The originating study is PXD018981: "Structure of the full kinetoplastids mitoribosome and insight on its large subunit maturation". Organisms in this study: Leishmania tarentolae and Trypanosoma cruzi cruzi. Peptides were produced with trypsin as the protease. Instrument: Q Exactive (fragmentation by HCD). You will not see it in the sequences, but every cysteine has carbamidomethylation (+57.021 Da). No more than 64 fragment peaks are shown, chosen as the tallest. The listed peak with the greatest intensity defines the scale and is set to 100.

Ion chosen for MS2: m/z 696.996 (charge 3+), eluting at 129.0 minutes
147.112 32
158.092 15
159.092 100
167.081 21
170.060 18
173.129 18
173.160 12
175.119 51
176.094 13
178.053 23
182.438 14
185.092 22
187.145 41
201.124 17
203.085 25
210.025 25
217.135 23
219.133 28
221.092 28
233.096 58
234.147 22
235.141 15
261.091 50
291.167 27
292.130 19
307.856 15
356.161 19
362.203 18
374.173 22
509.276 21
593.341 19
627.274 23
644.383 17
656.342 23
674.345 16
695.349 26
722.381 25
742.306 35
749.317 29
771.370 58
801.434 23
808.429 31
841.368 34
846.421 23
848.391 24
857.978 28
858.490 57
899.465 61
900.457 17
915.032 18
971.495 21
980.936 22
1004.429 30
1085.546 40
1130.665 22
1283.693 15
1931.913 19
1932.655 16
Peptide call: KGYYDDVYWKDFFAGSK 0.99
Calculated mass: 2087.9629 Da | Cleavages seen: 13 of 16 | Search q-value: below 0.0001 | From protein: Uncharacterized protein (LtaPh_3618400, A0A640KW77) | Protein positions: 341-357 | Species: Leishmania tarentolae | Residues whose order the peaks leave open: G2-D5
Peak labels: y1 147.112; y2 234.147; y3 291.167; y4 362.203; y5 509.276; y6 656.342; y7 771.370; y8 899.465; y9 1085.546; y11^2 674.345; y16^2 980.936; b5 627.274; b6 742.306; b7 841.368; b8 1004.429; immonium W 159.092
Probable co-eluting peptide: EMILNSNRPVLVEALAYR (3+), giving y1 175.119; b2 261.091; b3 374.173; y5 593.341; y6 722.381; y10 1130.665